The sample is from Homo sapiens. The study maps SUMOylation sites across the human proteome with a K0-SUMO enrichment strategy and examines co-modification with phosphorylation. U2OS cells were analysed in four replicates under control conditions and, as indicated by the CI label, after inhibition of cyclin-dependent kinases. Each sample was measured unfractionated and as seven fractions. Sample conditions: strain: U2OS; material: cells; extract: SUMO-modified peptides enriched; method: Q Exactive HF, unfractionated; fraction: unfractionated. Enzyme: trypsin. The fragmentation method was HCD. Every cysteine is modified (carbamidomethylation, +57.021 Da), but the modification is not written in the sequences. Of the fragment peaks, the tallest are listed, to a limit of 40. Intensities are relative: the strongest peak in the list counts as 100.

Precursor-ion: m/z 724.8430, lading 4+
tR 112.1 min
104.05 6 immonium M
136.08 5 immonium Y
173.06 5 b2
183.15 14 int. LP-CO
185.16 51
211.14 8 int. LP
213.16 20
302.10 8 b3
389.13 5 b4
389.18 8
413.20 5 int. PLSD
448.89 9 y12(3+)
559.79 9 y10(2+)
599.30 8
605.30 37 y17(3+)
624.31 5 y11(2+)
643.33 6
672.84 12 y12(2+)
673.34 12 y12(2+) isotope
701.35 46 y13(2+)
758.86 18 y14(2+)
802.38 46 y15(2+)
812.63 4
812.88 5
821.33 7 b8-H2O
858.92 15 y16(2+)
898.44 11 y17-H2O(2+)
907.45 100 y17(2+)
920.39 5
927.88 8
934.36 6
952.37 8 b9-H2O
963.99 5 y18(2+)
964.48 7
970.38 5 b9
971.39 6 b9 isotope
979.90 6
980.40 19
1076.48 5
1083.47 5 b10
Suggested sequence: DGESLSYSMLPLSDGPEGSSSRPQMIR
Estimated confidence: 90%
Could also be: nothing close
Mods: none
Molecular formula: C120H194N34O45S2
Cleavages seen: 12 of 26
Protein's organism: Homo sapiens
Order not shown by the fragments: D1-G2, L5-M9, G18-R27